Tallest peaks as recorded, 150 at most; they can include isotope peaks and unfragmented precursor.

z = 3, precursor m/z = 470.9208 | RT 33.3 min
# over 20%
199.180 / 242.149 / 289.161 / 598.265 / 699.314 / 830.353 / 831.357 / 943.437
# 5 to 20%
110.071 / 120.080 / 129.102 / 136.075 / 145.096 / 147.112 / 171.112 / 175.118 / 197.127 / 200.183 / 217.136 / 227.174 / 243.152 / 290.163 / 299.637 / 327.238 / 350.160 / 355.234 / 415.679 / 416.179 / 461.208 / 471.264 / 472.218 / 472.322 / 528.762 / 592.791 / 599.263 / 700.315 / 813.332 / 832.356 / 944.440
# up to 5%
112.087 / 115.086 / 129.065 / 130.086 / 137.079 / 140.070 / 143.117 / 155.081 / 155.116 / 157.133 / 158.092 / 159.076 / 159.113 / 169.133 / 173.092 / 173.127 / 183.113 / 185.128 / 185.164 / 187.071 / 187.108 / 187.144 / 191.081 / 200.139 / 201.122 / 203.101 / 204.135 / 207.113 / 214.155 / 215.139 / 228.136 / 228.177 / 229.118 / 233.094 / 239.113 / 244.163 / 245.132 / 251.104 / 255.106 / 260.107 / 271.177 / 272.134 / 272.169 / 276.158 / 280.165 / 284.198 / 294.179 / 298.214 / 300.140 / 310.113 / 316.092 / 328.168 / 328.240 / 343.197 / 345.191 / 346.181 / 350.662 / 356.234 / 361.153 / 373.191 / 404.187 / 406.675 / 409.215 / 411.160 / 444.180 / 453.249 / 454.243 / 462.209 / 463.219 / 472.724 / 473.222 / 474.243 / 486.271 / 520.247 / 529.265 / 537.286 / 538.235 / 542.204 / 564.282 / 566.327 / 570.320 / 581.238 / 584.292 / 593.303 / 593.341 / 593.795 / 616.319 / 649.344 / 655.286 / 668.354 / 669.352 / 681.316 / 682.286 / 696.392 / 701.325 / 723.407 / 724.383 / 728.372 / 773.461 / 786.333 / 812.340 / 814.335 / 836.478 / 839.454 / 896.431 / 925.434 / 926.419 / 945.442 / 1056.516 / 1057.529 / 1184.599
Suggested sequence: LIGAIIMTHGDNR
Confidence: 99%
Other candidates: none
Modified residues: none | Calculated mass: 1409.7449 Da | Cleavages seen: 11 of 12 | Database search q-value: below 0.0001 | Precursor neutral mass: 1409.741 Da
Peak assignments: imm(H) (110.071); imm(R-17) (112.087); internal GA (129.065); internal IG-28 (143.117); internal AI-28 (157.133); y1-17 (158.092); internal IG (171.112); y1 (175.118); internal AI (185.128); a2 (199.180); a2 iso1 (200.183); internal IM-28 (217.136); b2 (227.174); b2 iso1 (228.177); internal MT (233.094); internal TH (239.113); internal IGA (242.149); internal IGA iso1 (243.152); internal IM (245.132); y2-17 (272.134); b3 (284.198); y2 (289.161); y2 iso1 (290.163); y5(2+) (299.637); y5(2+) iso1 (300.140); internal HGD (310.113); a4 (327.238); a4 iso1 (328.240); y6(2+) (350.160); y6(2+) iso1 (350.662); b4 (355.234); b4 iso1 (356.234); y3 (404.187); y7-18(2+) (406.675); internal THGD (411.160); y7(2+) (415.679); y7(2+) iso1 (416.179); y4-17 (444.180); y4 (461.208); y4 iso1 (462.209); y8-18(2+) (463.219); y9-17(2+) (520.247); y9(2+) (528.762); y9(2+) iso1 (529.265); y10(2+) (564.282); y5-17 (581.238); y11(2+) (592.791); y5 (598.265); y5 iso1 (599.263); y6-17 (682.286); y6 (699.314); y6 iso1 (700.315); y6 iso2 (701.325); y7-18 (812.340); y7-17 (813.332); y7-17 iso1 (814.335); y7 (830.353); y7 iso1 (831.357); y7 iso2 (832.356); y8-18 (925.434); y8 (943.437); y8 iso1 (944.440); y8 iso2 (945.442); y9 (1056.516)

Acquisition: The digesting enzyme was trypsin. Spectra were acquired by HCD fragmentation; the instrument was Orbitrap Exploris 480.